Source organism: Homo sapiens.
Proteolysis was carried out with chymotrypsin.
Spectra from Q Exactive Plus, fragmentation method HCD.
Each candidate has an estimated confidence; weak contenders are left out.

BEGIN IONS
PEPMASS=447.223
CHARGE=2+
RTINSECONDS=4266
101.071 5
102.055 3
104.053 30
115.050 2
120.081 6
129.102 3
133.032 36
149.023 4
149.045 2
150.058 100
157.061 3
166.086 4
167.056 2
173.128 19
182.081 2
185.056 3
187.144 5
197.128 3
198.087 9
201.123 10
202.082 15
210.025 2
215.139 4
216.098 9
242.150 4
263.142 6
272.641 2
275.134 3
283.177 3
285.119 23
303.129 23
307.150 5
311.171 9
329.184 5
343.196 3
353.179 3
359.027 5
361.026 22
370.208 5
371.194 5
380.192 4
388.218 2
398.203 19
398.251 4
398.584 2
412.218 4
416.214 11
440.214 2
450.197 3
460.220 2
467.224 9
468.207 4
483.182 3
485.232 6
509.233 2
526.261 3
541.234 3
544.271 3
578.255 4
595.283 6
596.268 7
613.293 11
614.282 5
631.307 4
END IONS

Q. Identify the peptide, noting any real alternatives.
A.
- SNTIQSIM, near certain, 99%

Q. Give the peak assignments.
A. 101.071 = immonium Q, 104.053 = immonium M, 150.058 = y1, 173.128 = SI-CO internal, 185.056 = b2-NH3, 187.144 = TI-CO internal, 197.128 = TI-H2O internal, 198.087 = NT-H2O internal, 201.123 = SI internal, 202.082 = b2, 215.139 = TI internal, 216.098 = NT internal, 242.150 = IQ internal, 263.142 = y2, 275.134 = a3, 285.119 = b3-H2O, 303.129 = b3, 311.171 = NTI-H2O internal, 329.184 = NTI internal, 343.196 = TIQ internal, 388.218 = a4, 398.203 = b4-H2O, 416.214 = b4, 460.220 = y4-H2O, 526.261 = b5-H2O, 544.271 = b5, 613.293 = b6-H2O, 614.282 = b6-NH3, 631.307 = b6

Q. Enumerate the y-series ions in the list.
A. y1 and y2.

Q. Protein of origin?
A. Guanine nucleotide-binding protein G(i) subunit alpha-2 (GNAI2, P04899), residues 75 to 82.

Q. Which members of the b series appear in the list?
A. b2, b3, b4, b5 and b6.

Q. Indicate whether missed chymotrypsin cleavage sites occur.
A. No missed sites.